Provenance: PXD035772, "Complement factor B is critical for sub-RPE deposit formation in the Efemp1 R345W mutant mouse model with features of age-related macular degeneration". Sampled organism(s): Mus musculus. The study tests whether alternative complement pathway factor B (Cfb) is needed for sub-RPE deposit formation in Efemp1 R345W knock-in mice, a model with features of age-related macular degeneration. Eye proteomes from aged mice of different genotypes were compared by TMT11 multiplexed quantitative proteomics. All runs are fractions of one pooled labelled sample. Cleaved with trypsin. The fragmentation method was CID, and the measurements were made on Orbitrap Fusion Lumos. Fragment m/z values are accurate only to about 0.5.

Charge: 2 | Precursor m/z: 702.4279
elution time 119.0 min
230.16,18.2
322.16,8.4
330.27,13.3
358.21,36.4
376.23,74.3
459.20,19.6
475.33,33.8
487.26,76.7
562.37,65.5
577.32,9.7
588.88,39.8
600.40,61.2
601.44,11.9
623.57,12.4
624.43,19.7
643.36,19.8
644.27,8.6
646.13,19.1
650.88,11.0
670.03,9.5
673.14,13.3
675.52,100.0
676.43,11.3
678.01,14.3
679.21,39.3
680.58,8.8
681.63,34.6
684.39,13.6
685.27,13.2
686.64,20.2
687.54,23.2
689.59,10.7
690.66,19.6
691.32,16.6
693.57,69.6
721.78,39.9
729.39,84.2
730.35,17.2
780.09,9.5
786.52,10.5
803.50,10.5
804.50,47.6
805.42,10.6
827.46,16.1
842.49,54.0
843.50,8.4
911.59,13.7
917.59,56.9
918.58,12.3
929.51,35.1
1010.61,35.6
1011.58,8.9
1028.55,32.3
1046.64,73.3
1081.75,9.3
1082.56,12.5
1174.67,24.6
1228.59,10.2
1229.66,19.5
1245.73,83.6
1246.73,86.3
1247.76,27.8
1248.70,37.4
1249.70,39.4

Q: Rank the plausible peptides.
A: [TMT6plex]-QELSELVK[TMT6plex] (confidence 0.99)

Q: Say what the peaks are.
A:
  487.26 b2
  376.23 y1
  1046.64 y7
  693.57 precursor-H2O++
  600.40 b3
  917.59 y6
  804.50 y5
  358.21 b1
  1010.61 b7-H2O
  929.51 b6
  475.33 y2
  1028.55 b7
  459.20 a2 or y6++
  911.59 b6-H2O
  330.27 a1
  918.58 y6 iso1
  601.44 b3 iso1
  805.42 y5 iso1
  786.52 y5-H2O

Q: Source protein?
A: Potassium channel subfamily T member 1 (Kcnt1, Q6ZPR4), residues 1114 to 1121.